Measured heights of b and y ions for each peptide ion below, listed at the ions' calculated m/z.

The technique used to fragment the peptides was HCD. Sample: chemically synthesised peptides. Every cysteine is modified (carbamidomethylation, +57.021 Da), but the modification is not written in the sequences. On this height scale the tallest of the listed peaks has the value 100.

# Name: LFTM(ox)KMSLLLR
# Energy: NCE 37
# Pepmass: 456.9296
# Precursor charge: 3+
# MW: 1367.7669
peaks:
(175.1190, 46) (y1), (261.1598, 9) (b2), (288.2030, 20) (y2), (401.2871, 24) (y3),
(430.7729, 12) (y7²⁺), (504.2906, 9) (y8²⁺), (514.3712, 17) (y4), (554.8145, 2) (y9²⁺),
(601.4032, 83) (y5), (732.4437, 100) (y6), (860.5386, 59) (y7), (1007.5740, 2) (y8)

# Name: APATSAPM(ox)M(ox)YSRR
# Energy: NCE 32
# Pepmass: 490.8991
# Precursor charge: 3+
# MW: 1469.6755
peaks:
(169.0972, 61) (b2), (175.1190, 10) (y1), (240.1343, 9) (b3), (341.1819, 3) (b4),
(428.2140, 3) (b5), (486.7231, 14) (y7²⁺), (522.2417, 8) (y8²⁺), (565.7577, 28) (y9²⁺),
(616.2816, 84) (y10²⁺), (651.8001, 100) (y11²⁺), (700.3265, 10) (y12²⁺)

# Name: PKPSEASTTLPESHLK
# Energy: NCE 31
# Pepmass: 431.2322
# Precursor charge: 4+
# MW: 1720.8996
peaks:
(147.1128, 14) (y1), (226.1550, 26) (b2), (260.1969, 6) (y2), (270.1448, 1) (b5²⁺),
(305.6634, 14) (b6²⁺), (349.1794, 2) (b7²⁺), (355.6952, 94) (y6²⁺), (397.2558, 6) (y3),
(399.7032, 5) (b8²⁺), (412.2372, 5) (y7²⁺), (450.2271, 5) (b9²⁺), (484.2878, 23) (y4),
(539.2824, 4) (b5), (556.8010, 2) (y10²⁺), (610.3195, 17) (b6), (613.3304, 23) (y5),
(697.3515, 4) (b7), (710.3832, 100) (y6), (798.3992, 6) (b8), (823.4672, 4) (y7),
(899.4469, 7) (b9), (924.5149, 2) (y8)

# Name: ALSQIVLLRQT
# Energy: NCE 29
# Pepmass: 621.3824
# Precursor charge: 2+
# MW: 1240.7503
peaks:
(120.0655, 2) (y1), (185.1284, 32) (b2), (248.1241, 5) (y2), (272.1605, 7) (b3),
(400.2191, 19) (b4), (404.2252, 31) (y3), (497.8240, 3) (b9²⁺), (513.3031, 15) (b5),
(517.3093, 33) (y4), (529.3218, 2) (y9²⁺), (612.3715, 9) (b6), (630.3933, 54) (y5),
(725.4556, 4) (b7), (729.4617, 100) (y6), (838.5397, 2) (b8), (842.5458, 48) (y7),
(970.6044, 12) (y8), (994.6407, 10) (b9), (1057.6365, 31) (y9)

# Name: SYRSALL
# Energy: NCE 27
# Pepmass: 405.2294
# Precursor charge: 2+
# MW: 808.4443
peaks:
(132.1019, 53) (y1), (245.1860, 8) (y2), (247.6215, 1) (b4²⁺), (251.1026, 1) (b2),
(283.1401, 5) (b5²⁺), (339.6821, 2) (b6²⁺), (407.2037, 5) (b3), (494.2358, 4) (b4),
(559.3562, 11) (y5), (565.2729, 66) (b5), (678.3569, 100) (b6), (722.4196, 2) (y6)

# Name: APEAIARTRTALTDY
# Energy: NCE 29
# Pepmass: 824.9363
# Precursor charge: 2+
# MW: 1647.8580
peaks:
(169.0972, 2) (b2), (182.0812, 2) (y1), (297.1081, 3) (y2), (298.1397, 4) (b3),
(369.1768, 5) (b4), (398.1558, 2) (y3), (482.2609, 2) (b5), (483.7776, 3) (b9²⁺),
(511.2399, 1) (y4), (534.3015, 2) (b10²⁺), (553.2980, 1) (b6), (569.8200, 2) (b11²⁺),
(584.3094, 1) (y10²⁺), (626.3621, 1) (b12²⁺), (676.3701, 15) (y12²⁺), (676.8859, 9) (b13²⁺),
(709.3992, 2) (b7), (734.3994, 100) (b14²⁺), (740.8914, 2) (y13²⁺), (789.4177, 2) (y14²⁺),
(810.4468, 1) (b8), (839.4258, 1) (y7), (940.4734, 2) (y8), (966.5479, 1) (b9)

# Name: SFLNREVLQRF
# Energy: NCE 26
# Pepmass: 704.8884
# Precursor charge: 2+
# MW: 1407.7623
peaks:
(166.0863, 28) (y1), (235.1077, 24) (b2), (450.2459, 9) (y3), (544.2984, 11) (b9²⁺),
(563.3300, 14) (y4), (618.3358, 10) (b5), (622.3489, 100) (b10²⁺), (662.3984, 27) (y5),
(747.3784, 28) (b6), (791.4410, 29) (y6), (846.4468, 22) (b7), (959.5309, 42) (b8),
(1087.5895, 26) (b9)

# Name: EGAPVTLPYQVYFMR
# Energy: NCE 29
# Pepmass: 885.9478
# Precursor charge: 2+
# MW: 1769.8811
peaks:
(175.1190, 3) (y1), (187.0713, 3) (b2), (258.1085, 3) (b3), (306.1594, 1) (y2),
(355.1612, 1) (b4), (453.2278, 3) (y3), (454.2296, 9) (b5), (552.2708, 4) (y8²⁺),
(555.2773, 3) (b6), (608.8128, 2) (y9²⁺), (616.2912, 5) (y4), (659.3367, 2) (y10²⁺),
(668.3614, 6) (b7), (715.3596, 2) (y5), (757.3972, 18) (y12²⁺), (792.9158, 1) (y13²⁺),
(843.4182, 2) (y6), (1006.4815, 3) (y7), (1103.5343, 100) (y8), (1155.6045, 1) (b11),
(1216.6183, 15) (y9), (1317.6660, 24) (y10), (1318.6677, 12) (b12), (1416.7344, 2) (y11),
(1513.7872, 4) (y12)

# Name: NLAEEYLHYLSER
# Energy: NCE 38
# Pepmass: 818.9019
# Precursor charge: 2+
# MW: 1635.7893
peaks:
(175.1190, 54) (y1), (228.1343, 93) (b2), (299.1714, 41) (b3), (304.1616, 6) (y2),
(391.1936, 30) (y3), (402.7036, 19) (y6²⁺), (428.2140, 11) (b4), (459.2456, 3) (y7²⁺),
(504.2776, 44) (y4), (540.7773, 5) (y8²⁺), (557.2566, 10) (b5), (605.2986, 4) (y9²⁺),
(667.3409, 81) (y5), (669.8199, 2) (y10²⁺), (705.3384, 8) (y11²⁺), (720.3199, 5) (b6),
(804.3999, 100) (y6), (833.4039, 3) (b7), (917.4839, 51) (y7), (970.4629, 3) (b8),
(1080.5472, 48) (y8), (1133.5262, 1) (b9), (1209.5898, 36) (y9), (1338.6324, 37) (y10),
(1409.6696, 45) (y11)

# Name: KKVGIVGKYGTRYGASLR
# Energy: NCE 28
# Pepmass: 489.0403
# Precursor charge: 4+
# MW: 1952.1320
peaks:
(129.1022, 100) (b2²⁺), (175.1190, 9) (y1), (257.1972, 8) (b2), (263.6892, 2) (b5²⁺),
(288.2030, 1) (y2), (313.2234, 4) (b6²⁺), (333.6821, 1) (y6²⁺), (341.7342, 1) (b7²⁺),
(356.2656, 4) (b3), (375.2350, 1) (y3), (381.8683, 6) (y10³⁺), (405.7816, 13) (b8²⁺),
(411.7327, 1) (y7²⁺), (413.2871, 1) (b4), (424.5667, 12) (y11³⁺), (429.9347, 1) (b12³⁺),
(443.5739, 22) (y12³⁺), (446.2722, 1) (y4), (462.2565, 4) (y8²⁺), (476.5966, 22) (y13³⁺),
(487.3133, 5) (b9²⁺), (490.7672, 43) (y9²⁺), (503.2936, 3) (y5), (503.2963, 3) (b14³⁺),
(514.2913, 3) (y14³⁺), (526.3712, 10) (b5), (533.2985, 23) (y15³⁺), (555.9860, 1) (b16³⁺),
(566.3213, 63) (y16³⁺), (572.2989, 83) (y10²⁺), (609.0196, 70) (y17³⁺), (625.4396, 6) (b6),
(636.3464, 9) (y11²⁺), (664.8571, 46) (y12²⁺), (666.3569, 2) (y6), (682.4610, 5) (b7),
(714.3913, 15) (y13²⁺), (770.9333, 2) (y14²⁺), (799.4441, 14) (y15²⁺), (810.5560, 1) (b8),
(833.4754, 1) (b16²⁺), (848.9783, 5) (y16²⁺)